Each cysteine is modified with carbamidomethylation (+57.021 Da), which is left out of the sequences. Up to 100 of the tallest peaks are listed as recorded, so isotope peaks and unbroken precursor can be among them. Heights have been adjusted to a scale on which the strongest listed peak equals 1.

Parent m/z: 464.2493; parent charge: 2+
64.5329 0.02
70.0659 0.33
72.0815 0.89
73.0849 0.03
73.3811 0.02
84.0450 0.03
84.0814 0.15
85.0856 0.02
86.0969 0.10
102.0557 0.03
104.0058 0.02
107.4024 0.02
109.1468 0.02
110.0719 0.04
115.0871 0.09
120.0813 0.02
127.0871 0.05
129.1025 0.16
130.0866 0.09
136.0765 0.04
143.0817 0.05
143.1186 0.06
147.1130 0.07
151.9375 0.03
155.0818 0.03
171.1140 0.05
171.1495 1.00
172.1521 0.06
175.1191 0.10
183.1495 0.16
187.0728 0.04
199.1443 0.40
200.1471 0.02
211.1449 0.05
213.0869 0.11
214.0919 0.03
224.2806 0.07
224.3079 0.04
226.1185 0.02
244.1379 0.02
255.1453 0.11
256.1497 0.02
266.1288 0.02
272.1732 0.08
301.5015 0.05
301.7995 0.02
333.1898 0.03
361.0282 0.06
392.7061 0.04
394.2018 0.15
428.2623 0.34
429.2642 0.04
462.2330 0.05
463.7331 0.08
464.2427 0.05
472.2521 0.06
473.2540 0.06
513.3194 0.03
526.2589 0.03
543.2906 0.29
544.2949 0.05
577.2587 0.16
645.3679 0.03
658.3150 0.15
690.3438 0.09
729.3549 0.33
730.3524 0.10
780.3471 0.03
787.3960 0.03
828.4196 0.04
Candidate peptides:
1) VVADN[Deamidated]GVPR (confidence 99%)
Elemental formula: C39H66N12O14
Error: +2.0 ppm
Bond coverage: 7 of 8
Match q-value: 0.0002
Neutral mass: 926.484 Da
Order not shown by the fragments: G6-V7
Explained peaks:
y(1)	175.1191
y(2)	272.1732
y(4)	428.2623
y(5)	543.2906
y(6)	658.3150
y(7)	729.3549
y(8)	828.4196
b(2)	199.1443
y(2)-17	255.1453
y(5)-17	526.2589
a(2)	171.1495
int VA-28	143.1186
int VA	171.1140
int AD	187.0728
immonium P	70.0659
immonium V	72.0815
immonium V+i	73.0849
a(2)+i	172.1521
b(2)+i	200.1471
y(2)-17+i	256.1497
y(4)+i	429.2642
y(5)+i	544.2949
y(7)+i	730.3524

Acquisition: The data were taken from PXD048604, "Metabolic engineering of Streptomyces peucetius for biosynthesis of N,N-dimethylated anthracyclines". Taxonomy: Streptomyces peucetius subsp. caesius. Enzyme: trypsin. Note that the data were acquired on Q Exactive HF with HCD fragmentation.